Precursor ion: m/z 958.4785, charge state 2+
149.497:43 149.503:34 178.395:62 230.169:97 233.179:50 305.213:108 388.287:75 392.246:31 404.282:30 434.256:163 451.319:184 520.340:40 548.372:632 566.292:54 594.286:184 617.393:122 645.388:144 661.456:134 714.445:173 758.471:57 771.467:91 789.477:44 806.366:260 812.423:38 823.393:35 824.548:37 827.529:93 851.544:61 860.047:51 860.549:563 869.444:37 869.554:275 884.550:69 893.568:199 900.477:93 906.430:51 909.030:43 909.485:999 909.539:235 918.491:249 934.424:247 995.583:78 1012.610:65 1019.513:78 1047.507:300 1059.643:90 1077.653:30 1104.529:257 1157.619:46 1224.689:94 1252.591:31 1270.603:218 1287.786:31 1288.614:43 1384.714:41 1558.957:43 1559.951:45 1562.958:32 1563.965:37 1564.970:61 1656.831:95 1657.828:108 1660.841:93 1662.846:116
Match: (tmtpro)-EC(cam)PDQLGPS(ph)PK(tmtpro)
Confidence in the match: firm, 99%
Not ruled out: nothing close
Chemical formula: C67[13C]14H133N16[15N]4O28PS | Calculated mass: 1914.9408 Da | Precursor error: +0.9 ppm | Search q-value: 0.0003 | Source protein: Nuclear receptor coactivator 2 (NCOA2, Q15596) | Protein positions: 21-31
Explained peaks:
149.497 43 none
149.503 34 none
178.395 62 none
230.169 97 none
233.179 50 none
305.213 108 cleaved tag
388.287 75 none
392.246 31 none
404.282 30 none
434.256 163 b1
451.319 184 y1
520.340 40 none
548.372 632 y2
566.292 54 a2
594.286 184 b2
617.393 122 y3-98
645.388 144 none
661.456 134 none
714.445 173 y4-98
758.471 57 none
771.467 91 y5-98
789.477 44 none
806.366 260 b4
812.423 38 y4
823.393 35 none
824.548 37 none
827.529 93 none
851.544 61 none
860.047 51 none
860.549 563 none
869.444 37 y5
869.554 275 none
884.550 69 y6-98
893.568 199 none
900.477 93 none
906.430 51 a5
909.030 43 none
909.485 999 precursor-98^2
909.539 235 none
918.491 249 none
934.424 247 b5
995.583 78 none
1012.610 65 y7-98
1019.513 78 a6
1047.507 300 b6
1059.643 90 none
1077.653 30 none
1104.529 257 b7
1157.619 46 none
1224.689 94 y9-98
1252.591 31 none
1270.603 218 b9-98
1287.786 31 none
1288.614 43 none
1384.714 41 y10-98
1558.957 43 none
1559.951 45 none
1562.958 32 none
1563.965 37 none
1564.970 61 none
1656.831 95 none
1657.828 108 none
1660.841 93 none
1662.846 116 none

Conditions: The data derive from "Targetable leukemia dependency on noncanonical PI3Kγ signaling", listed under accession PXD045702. Derived from Homo sapiens. Conditions of this sample: extract: phosphopeptide enrichment (Fe-NTA). Proteins were proteolysed with trypsin. How were the spectra acquired? On Orbitrap Fusion Lumos, using HCD.